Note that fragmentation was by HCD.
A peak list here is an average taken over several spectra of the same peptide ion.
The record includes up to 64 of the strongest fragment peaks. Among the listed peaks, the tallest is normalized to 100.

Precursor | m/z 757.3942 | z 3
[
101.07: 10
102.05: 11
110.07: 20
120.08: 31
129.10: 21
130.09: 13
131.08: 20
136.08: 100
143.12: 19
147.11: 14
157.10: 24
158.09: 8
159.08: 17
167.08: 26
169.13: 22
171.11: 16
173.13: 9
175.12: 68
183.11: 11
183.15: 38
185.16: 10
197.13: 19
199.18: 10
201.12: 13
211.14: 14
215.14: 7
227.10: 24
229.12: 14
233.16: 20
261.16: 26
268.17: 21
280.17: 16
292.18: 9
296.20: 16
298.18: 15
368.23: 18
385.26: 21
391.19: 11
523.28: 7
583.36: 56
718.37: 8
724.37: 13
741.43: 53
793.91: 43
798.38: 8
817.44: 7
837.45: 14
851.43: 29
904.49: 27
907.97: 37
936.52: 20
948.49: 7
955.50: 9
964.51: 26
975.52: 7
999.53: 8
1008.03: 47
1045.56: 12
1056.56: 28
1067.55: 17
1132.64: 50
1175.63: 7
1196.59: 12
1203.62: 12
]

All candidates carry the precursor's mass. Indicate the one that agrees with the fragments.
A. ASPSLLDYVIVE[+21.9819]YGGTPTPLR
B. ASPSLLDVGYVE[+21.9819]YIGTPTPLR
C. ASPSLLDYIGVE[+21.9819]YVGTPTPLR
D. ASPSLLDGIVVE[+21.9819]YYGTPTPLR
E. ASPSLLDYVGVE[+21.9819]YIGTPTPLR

Option D: ASPSLLDGIVVE[+21.9819]YYGTPTPLR. Matched b and y ion counts: 12 for A, 12 for B, 12 for C, 15 for D and 12 for E.

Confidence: 0.99
Peak labels: 136.08 = imm Y; 175.12 = y1; 583.36 = y5; 741.43 = y7; 1008.03 = y18(2+); 793.91 = y14(2+); 183.15 = PL-CO internal; 907.97 = y16(2+); 851.43 = y15(2+); 1056.56 = y19(2+); 904.49 = y8; 964.51 = y17(2+); 385.26 = y3; 131.08 = a2; 143.12 = GI-CO internal; 368.23 = y3-NH3; 159.08 = b2; 1067.55 = y9; 171.11 = GI internal; 280.17 = PSL-H2O internal; 298.18 = PSL internal; 211.14 = PL internal; 229.12 = LD internal; 201.12 = SL internal; 1203.62 = b12; 183.11 = SL-H2O internal; 955.50 = y17-H2O(2+); 292.18 = y5(2+); 173.13 = SL-CO internal; 158.09 = y1-NH3; 1175.63 = a12